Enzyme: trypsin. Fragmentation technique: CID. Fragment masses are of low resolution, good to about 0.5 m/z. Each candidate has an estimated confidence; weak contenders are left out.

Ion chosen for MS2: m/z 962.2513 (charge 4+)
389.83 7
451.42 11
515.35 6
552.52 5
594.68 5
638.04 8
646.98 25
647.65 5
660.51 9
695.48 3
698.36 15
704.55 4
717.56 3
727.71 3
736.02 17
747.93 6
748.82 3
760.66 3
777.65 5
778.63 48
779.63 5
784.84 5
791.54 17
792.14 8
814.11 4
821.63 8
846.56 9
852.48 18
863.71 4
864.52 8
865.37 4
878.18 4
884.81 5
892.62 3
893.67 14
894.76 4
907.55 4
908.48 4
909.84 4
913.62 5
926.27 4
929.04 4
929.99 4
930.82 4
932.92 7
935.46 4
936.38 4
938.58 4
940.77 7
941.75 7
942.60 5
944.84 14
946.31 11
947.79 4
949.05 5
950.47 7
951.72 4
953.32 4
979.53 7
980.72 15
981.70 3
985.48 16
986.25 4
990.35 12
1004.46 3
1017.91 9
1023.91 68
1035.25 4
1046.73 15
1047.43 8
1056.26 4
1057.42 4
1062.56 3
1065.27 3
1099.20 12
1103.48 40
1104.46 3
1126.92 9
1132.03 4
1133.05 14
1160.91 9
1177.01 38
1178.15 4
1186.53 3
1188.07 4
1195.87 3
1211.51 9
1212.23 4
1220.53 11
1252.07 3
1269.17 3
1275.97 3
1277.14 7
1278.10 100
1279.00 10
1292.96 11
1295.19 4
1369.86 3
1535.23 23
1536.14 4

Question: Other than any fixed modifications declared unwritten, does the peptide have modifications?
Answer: Yes. Modification entry: a TMTpro tag on the N-terminus and a TMTpro tag on K29.

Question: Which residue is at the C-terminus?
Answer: Lysine, i.e. K.

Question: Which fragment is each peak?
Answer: 451.42 (y1), 552.52 (y2), 646.98 (y9^2+), 660.51 (b15^3+), 698.36 (b16^3+), 704.55 (y10^2+), 736.02 (b17^3+), 778.63 (y4), 779.63 (y4 isotope), 791.54 (b11^2+), 821.63 (y12^2+), 852.48 (b20^3+), 893.67 (y5), 894.76 (y5 isotope), 980.72 (y6), 981.70 (y6 isotope), 985.48 (b24^3+), 990.35 (b15^2+), 1023.91 (b25^3+), 1046.73 (b16^2+), 1099.20 (b27^3+), 1103.48 (b17^2+), 1133.05 (b28^3+ or y18^2+), 1177.01 (b18^2+), 1195.87 (y8), 1211.51 (b19-18^2+), 1220.53 (b19^2+), 1278.10 (b20^2+), 1292.96 (y9), 1369.86 (b22^2+), 1535.23 (b25^2+)

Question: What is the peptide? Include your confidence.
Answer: [+304.2071]-LVHTTAIEHFQPNADLLFSDPSQSDPETK[+304.2071]
Assignment confidence: very strong

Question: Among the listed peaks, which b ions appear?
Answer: b11, b15, b16, b17, b18, b19, b20, b22, b24, b25 and b27.

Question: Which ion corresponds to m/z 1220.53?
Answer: That peak, m/z 1220.53, is b19^2+: the first 19 residues (LVHTTAIEHFQPNADLLFS), charge 2+.

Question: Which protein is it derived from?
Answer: F-BAR domain only protein 1 (FCHO1, O14526), residues 680 to 708.

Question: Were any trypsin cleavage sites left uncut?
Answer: There are none.